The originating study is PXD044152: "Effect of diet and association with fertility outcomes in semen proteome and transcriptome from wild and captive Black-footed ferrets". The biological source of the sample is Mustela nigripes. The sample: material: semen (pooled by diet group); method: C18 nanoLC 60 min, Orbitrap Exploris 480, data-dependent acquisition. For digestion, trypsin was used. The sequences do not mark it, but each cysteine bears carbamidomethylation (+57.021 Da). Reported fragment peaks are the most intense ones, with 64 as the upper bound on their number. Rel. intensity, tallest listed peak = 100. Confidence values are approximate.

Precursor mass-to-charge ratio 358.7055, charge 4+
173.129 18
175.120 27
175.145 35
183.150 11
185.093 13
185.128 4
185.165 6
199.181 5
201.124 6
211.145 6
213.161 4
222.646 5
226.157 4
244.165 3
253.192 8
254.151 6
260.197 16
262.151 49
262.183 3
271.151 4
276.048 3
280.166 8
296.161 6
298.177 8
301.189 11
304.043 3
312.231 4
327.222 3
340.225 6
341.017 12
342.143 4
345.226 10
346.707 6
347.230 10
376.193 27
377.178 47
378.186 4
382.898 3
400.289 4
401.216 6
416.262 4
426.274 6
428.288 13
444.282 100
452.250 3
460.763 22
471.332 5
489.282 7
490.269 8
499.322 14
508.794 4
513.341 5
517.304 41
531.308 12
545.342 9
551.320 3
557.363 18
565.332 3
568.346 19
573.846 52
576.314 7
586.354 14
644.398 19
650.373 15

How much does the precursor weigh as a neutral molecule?
The value is 1430.793 Da, the product of (m/z − 1.00728) and 4.

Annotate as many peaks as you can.
m/z 175.12: y(1)
m/z 416.26: y(3)
m/z 650.37: y(5)
m/z 460.76: y(7) 2+
m/z 517.30: y(8) 2+
m/z 573.85: y(9) 2+
m/z 382.90: y(9) 3+
m/z 452.25: y(7)-NH3 2+
m/z 508.79: y(8)-NH3 2+
m/z 565.33: y(9)-NH3 2+

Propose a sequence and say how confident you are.
MGPLINRPHLQR
Conf.: confident, 99%

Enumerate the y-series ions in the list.
y1, y3, y5, y7, y8 and y9.

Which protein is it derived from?
4-trimethylaminobutyraldehyde dehydrogenase (ALDH9A1, A0A8U0S711, Mustela putorius), residues 351 to 362 (shared; other genes: 1).